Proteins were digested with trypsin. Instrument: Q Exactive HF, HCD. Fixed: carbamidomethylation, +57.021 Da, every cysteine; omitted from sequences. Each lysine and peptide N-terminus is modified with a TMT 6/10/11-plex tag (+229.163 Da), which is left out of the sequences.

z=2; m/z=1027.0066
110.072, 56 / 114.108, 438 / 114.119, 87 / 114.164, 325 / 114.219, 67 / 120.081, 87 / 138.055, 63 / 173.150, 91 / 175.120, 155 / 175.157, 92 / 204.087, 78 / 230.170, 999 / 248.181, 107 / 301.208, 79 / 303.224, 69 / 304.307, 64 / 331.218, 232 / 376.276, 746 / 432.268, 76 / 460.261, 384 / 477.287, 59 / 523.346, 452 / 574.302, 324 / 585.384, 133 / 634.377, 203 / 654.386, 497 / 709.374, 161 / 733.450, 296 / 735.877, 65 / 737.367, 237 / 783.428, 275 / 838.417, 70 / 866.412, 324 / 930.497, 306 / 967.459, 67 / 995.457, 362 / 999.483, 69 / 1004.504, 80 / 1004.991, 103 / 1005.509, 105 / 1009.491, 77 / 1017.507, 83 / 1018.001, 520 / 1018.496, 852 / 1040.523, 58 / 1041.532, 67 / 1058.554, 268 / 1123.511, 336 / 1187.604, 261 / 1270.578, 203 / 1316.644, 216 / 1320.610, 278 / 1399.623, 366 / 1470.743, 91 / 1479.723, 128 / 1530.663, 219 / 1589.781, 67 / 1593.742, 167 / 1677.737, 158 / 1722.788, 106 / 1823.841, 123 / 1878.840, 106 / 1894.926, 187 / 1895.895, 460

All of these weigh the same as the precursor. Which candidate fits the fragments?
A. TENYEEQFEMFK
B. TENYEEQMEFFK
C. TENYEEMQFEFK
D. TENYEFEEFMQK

(A)
b and y ions that find a matching peak: 21 for A, 18 for B, 16 for C and 13 for D.

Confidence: very high, 99%
Peak identities: 120.081 = Imm-F, 230.170 = whole tag, 303.224 = a1, 331.218 = b1, 376.276 = y1, 432.268 = a2, 460.261 = b2, 523.346 = y2, 574.302 = b3, 654.386 = y3, 709.374 = a4, 737.367 = b4, 783.428 = y4, 838.417 = a5, 866.412 = b5, 930.497 = y5, 967.459 = a6, 995.457 = b6, 1018.001 = parent-18(2+), 1018.496 = parent-17(2+), 1041.532 = y6-17, 1058.554 = y6, 1123.511 = b7, 1187.604 = y7, 1270.578 = b8, 1316.644 = y8, 1399.623 = b9, 1530.663 = b10, 1593.742 = y10, 1677.737 = b11, 1722.788 = y11